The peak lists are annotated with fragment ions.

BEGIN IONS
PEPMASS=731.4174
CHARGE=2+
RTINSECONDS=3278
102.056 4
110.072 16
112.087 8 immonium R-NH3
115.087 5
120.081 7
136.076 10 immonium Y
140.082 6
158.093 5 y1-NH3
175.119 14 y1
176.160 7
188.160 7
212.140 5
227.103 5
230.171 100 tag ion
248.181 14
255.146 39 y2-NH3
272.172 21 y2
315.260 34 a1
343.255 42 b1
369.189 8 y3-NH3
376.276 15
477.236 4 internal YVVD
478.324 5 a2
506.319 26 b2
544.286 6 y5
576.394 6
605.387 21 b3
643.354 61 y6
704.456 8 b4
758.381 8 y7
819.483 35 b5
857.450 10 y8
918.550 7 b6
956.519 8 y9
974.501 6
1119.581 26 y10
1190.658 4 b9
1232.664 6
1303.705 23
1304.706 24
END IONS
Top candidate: [TMT6plex]-IYVVDVGTNPR, 99%
Modifications: a TMT 6/10/11-plex tag on the N-terminus
Chemical formula: C63[13C]4H109N16[15N]O19
Matched intensity: 77%
Backbone bonds with an ion: 8 of 10
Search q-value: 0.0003
Protein match: Methanethiol oxidase (SELENBP1, A0A669DXQ6)
Taxon: Oreochromis niloticus
Neutral mass: 1460.820 Da

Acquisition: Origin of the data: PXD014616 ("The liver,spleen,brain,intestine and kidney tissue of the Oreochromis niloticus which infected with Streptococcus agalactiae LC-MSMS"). Origin (species): Oreochromis niloticus niloticus. The protease used was trypsin. Instrument: Q Exactive, HCD.